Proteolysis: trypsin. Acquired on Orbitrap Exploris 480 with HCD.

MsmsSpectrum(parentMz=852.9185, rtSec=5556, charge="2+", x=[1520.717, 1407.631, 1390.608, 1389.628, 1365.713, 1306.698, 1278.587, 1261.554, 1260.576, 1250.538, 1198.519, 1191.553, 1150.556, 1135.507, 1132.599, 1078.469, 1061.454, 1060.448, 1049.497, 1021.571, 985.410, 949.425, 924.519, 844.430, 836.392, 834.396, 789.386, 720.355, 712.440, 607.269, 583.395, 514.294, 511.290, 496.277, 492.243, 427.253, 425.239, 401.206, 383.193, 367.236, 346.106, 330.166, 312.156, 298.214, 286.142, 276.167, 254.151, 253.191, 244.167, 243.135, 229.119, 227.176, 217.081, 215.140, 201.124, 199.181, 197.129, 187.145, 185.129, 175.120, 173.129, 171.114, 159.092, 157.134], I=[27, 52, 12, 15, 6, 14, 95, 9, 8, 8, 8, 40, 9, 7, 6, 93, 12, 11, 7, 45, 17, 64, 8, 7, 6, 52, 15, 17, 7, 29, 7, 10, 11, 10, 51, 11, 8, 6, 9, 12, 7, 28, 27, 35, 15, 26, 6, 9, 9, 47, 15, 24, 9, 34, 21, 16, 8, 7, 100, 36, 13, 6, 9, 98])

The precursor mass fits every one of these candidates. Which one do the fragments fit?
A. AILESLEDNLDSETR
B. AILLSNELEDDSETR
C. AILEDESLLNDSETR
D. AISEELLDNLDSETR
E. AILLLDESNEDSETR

A
Matching the b and y ions to the spectrum gives 16 for A, 8 for B, 11 for C, 10 for D and 8 for E.

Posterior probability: 99%
Ions assigned: {"a2": 157.13, "internal SL-CO": 173.13, "y1": 175.12, "b2": 185.13, "internal IL-CO": 199.18, "internal SL": 201.12, "internal LE-CO": 215.14, "internal ES": 217.08, "internal IL": 227.18, "internal LD": 229.12, "internal LE": 243.14, "y2": 276.17, "b3": 298.21, "internal LES-H2O": 312.16, "internal LES": 330.17, "b4": 427.25, "y4": 492.24, "b5-H2O": 496.28, "b5": 514.29, "y5": 607.27, "y6": 720.36, "y7": 834.40, "y8": 949.43, "y9-H2O": 1060.45, "y9-H2O iso1": 1061.45, "y9": 1078.47, "y10": 1191.55, "y11-H2O": 1260.58, "y11-NH3": 1261.55, "y11": 1278.59, "y12-H2O": 1389.63, "y12-NH3": 1390.61, "y12": 1407.63, "y13": 1520.72}